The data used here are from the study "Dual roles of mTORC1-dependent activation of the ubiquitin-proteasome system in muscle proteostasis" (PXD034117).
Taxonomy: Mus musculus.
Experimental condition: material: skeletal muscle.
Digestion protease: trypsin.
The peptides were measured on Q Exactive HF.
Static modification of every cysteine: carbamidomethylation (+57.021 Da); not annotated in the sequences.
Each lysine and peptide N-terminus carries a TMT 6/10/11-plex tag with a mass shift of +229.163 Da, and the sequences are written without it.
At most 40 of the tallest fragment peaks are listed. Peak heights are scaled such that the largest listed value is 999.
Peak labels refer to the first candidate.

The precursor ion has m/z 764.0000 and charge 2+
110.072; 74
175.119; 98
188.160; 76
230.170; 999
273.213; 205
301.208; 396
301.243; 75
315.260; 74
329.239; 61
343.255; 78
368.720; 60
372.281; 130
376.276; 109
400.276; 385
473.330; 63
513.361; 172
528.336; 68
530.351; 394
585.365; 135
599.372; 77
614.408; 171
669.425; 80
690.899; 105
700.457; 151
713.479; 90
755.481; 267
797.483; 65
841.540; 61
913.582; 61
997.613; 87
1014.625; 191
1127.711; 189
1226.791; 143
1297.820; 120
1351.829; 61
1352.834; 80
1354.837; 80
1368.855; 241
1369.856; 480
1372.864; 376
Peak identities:
230.17 tag ion
273.21 a1
301.21 b1
372.28 a2
376.28 y1
400.28 b2
513.36 b3
530.35 y3
614.41 b4
669.43 y4-NH3
713.48 b5
755.48 p-NH3++
797.48 y5-NH3
841.54 b6
913.58 y6
1014.63 y7
1127.71 y8
1226.79 y9
Possible peptides:
  AVITVQRPGK | fairly confident
Mods: only the fixed ones
Monoisotopic mass: 1525.9710 Da
Error: +9.5 ppm
Matched intensity: 60%
Backbone bonds with an ion: 8 of 9
Protein match: Laminin subunit beta-1 (Lamb1, P02469)
Neutral mass: 1525.985 Da